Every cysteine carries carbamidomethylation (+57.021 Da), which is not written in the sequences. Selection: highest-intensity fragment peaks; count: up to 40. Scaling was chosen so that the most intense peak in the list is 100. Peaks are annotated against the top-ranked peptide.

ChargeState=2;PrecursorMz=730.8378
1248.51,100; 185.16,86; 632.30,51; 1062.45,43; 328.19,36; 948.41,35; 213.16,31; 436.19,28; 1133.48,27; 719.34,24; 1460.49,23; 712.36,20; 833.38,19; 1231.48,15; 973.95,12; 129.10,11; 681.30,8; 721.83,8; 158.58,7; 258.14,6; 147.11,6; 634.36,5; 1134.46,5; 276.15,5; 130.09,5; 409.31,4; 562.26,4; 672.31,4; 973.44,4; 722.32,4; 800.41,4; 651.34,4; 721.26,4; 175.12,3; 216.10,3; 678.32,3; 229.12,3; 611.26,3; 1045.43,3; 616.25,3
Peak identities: 147.11 -> y1+ | 276.15 -> y2+ | 436.19 -> y3+ | 632.30 -> y5+ | 719.34 -> y6+ | 833.38 -> y7+ | 948.41 -> y8+ | 1062.45 -> y9+ | 1133.48 -> y10+ | 1248.51 -> y11+ | 681.30 -> y12++ | 213.16 -> b2+ | 328.19 -> b3+ | 129.10 -> y1-H2O+ | 130.09 -> y1-NH3+ | 258.14 -> y2-H2O+ | 1231.48 -> y11-NH3+ | 616.25 -> y11-NH3++ | 611.26 -> b6-NH3+ | 185.16 -> a2+ | 721.83 -> prec-H2O++ | 722.32 -> prec-NH3++ | 229.12 -> int(LD)
First choice: VLDANDNSPVCEK [0.99]
Chemical formula: C59H97N17O24S; Error: -0.2 ppm; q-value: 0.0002; Measured neutral mass: 1459.661 Da

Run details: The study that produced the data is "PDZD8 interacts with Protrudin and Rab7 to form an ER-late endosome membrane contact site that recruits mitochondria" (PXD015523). Taxon: Homo sapiens. Experimental condition: strain: HCT116; material: cells; treatment: DSP crosslinking; extract: immunoprecipitation, on-bead tryptic digest. Protein digestion was performed with trypsin. Instrument of acquisition: Q Exactive Plus. Charge deconvolution was applied to those fragments whose charge was readable.